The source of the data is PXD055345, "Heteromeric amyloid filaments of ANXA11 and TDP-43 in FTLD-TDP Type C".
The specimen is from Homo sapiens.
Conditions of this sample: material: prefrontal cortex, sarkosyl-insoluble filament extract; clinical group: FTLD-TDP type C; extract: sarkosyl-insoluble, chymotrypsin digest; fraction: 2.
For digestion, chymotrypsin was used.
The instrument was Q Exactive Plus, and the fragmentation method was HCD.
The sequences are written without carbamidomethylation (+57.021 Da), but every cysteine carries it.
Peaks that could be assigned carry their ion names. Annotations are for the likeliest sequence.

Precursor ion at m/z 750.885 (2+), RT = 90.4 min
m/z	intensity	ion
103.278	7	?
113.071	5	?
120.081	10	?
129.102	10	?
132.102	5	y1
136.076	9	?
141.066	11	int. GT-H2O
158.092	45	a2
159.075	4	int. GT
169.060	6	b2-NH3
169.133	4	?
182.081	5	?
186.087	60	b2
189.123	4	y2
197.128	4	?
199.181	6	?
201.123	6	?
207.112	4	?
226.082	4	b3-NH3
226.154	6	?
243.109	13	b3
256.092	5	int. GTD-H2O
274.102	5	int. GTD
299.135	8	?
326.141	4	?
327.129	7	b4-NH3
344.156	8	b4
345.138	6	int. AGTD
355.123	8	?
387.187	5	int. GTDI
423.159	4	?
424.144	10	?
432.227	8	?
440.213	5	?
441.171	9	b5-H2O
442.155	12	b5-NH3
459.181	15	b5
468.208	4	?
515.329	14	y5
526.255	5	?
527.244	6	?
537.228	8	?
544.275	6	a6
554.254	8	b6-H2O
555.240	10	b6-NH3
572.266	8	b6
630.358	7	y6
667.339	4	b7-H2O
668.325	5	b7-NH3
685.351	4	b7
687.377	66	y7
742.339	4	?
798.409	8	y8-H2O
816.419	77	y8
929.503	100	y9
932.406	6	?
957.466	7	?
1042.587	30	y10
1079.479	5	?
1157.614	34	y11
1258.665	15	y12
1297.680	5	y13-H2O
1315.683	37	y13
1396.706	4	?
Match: NAGTDILEGDRLGGL
Confidence: 0.99
Cleavages seen: 11 of 14; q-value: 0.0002; Protein: Histone deacetylase 11 (HDAC11, Q96DB2); Species: Homo sapiens